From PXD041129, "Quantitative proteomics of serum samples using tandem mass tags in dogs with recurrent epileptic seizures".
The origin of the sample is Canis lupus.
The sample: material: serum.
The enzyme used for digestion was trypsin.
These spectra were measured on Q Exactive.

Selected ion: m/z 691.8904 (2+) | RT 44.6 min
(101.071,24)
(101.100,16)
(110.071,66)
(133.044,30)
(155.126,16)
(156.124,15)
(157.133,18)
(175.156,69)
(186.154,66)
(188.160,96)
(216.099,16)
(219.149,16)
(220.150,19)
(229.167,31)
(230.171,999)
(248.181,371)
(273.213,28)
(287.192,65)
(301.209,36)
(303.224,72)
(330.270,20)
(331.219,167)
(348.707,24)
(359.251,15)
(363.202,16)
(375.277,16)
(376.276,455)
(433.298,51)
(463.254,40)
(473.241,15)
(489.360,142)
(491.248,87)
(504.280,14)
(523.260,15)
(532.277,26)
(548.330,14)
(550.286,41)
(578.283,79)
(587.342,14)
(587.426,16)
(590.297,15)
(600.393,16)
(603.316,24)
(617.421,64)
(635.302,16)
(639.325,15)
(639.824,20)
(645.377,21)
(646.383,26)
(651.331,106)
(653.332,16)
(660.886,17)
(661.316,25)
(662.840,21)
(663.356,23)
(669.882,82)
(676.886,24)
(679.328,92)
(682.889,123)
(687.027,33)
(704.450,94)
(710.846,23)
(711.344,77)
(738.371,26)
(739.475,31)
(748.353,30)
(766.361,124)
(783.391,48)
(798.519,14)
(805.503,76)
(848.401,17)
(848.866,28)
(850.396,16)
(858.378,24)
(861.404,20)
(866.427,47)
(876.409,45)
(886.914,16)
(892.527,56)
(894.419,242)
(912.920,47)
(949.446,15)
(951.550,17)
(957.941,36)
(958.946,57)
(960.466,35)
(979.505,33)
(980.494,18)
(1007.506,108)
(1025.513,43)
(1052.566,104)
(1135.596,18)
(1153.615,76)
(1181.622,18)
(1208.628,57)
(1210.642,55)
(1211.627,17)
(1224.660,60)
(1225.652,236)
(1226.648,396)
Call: (+229.16)-TC(+57.02)STSQIK(+229.16)
ID confidence: 0.99
Formula: C52[13C]8H105N13[15N]2O19S
Precursor mass error: +1.6 ppm
Share of listed intensity explained: 54%
Cleavages seen: 7 of 7
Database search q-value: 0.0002
Observed mass: 1381.766 Da
Residues the ladder does not order: none
Ion assignments:
y1 376.276
y2 489.360
y3 617.421
y4 704.450
y5 805.503
y6 892.527
y7 1052.566
b1 331.219
b2 491.248
b3 578.283
b4 679.328
b5 766.361
b6 894.419
b7 1007.506
y1-NH3 359.251
y3-NH3 600.393
b2-H2O 473.241
b4-H2O 661.316
b5-H2O 748.353
b6-H2O 876.409
a1 303.224
a2 463.254
a3 550.286
a4 651.331
a5 738.371
a6 866.427
a7 979.505
parent-H2O²⁺ 682.889
Q immonium 101.071
C(cam) immonium 133.044
intact tag 230.171